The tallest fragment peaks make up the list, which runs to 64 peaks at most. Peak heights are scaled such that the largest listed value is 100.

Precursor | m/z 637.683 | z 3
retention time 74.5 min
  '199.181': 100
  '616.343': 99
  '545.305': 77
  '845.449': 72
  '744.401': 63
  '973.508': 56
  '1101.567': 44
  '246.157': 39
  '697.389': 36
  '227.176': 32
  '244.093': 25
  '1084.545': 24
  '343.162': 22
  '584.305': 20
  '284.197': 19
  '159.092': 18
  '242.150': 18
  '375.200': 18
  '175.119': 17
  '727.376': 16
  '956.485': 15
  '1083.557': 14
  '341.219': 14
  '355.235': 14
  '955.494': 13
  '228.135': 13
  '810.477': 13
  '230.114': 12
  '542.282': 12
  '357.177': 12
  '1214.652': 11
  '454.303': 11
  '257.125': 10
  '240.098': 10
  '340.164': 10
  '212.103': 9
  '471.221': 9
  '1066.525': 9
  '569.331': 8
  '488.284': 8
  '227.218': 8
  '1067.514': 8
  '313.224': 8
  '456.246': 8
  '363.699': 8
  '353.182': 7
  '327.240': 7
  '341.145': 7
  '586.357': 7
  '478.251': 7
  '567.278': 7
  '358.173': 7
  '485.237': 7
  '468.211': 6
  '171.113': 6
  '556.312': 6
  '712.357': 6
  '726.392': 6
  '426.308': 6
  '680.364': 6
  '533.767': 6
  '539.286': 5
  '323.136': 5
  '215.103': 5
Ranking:
  IIGAVDQIQQTQAGLEAR (prob. 99%)
Formula: C81H139N25O28
Theoretical neutral mass: 1910.0221 Da
Share of listed intensity explained: 86%
Protein: Caveolae-associated protein 1b (cavin1b, A6NA21)
Precursor neutral mass: 1910.027 Da
Order not fixed by the main ion series: none
Ions assigned:
171.113: internal-IG
175.119: y1+
199.181: a2+
212.103: internal-QT-H2O
215.103: internal-VD
227.176: b2+
228.135: internal-GAV
230.114: internal-QT
242.150: internal-QI
244.093: internal-DQ
246.157: y2+
257.125: internal-QQ
284.197: b3+
327.240: a4+
341.219: internal-IGAV
343.162: internal-VDQ
355.235: b4+
357.177: internal-DQI
358.173: y3-NH3+
363.699: y7-H2O++
375.200: y3+
426.308: a5+
454.303: b5+
456.246: internal-VDQI
478.251: y9-H2O++
485.237: internal-DQIQ
488.284: y4+
542.282: y10-H2O++
545.305: y5+
569.331: b6+
616.343: y6+
680.364: b7-NH3+
697.389: b7+
726.392: y7-H2O+
727.376: y7-NH3+
744.401: y7+
810.477: b8+
845.449: y8+
955.494: y9-H2O+
956.485: y9-NH3+
973.508: y9+
1083.557: y10-H2O+
1084.545: y10-NH3+
1101.567: y10+
1214.652: y11+

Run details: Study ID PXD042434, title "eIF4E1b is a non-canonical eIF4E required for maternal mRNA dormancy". The sample is from Danio rerio. The peptides come from proteins digested with trypsin. The technique used to fragment the peptides was HCD.